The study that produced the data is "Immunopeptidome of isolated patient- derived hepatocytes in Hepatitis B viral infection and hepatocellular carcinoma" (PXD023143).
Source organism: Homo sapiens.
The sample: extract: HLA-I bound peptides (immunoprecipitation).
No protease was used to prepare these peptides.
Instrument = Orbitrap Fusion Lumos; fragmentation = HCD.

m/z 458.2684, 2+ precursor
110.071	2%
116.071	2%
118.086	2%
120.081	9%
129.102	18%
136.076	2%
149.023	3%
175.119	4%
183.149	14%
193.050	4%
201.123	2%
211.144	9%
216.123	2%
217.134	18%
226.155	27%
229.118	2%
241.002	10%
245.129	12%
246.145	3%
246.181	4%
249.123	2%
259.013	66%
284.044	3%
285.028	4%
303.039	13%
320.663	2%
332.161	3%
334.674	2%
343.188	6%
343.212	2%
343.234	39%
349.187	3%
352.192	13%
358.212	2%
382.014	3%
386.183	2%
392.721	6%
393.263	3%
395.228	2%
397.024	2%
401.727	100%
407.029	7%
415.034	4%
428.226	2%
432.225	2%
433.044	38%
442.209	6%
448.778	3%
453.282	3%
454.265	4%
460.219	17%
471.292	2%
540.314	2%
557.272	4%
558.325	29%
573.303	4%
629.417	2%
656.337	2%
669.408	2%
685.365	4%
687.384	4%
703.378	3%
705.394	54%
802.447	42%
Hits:
- LPFSQPKV | 0.99
Modified residues: none; Chemical formula: C44H70N10O11; Error: -0.3 ppm; Explained intensity: 62%; Bond coverage: 7 of 7; Measured neutral mass: 914.522 Da; Residues the ladder does not order: none
Labelled peaks:
118.086	y1+
246.181	y2+
343.234	y3+
471.292	y4+
558.325	y5+
705.394	y6+
802.447	y7+
401.727	y7++
211.144	b2+
358.212	b3+
573.303	b5+
453.282	y4-H2O+
454.265	y4-NH3+
540.314	y5-H2O+
687.384	y6-H2O+
392.721	y7-H2O++
183.149	a2+
217.134	internal PF-CO
226.155	internal PK
245.129	internal PF
332.161	internal PFS
460.219	internal PFSQ
557.272	internal PFSQP
685.365	internal PFSQPK
120.081	immonium F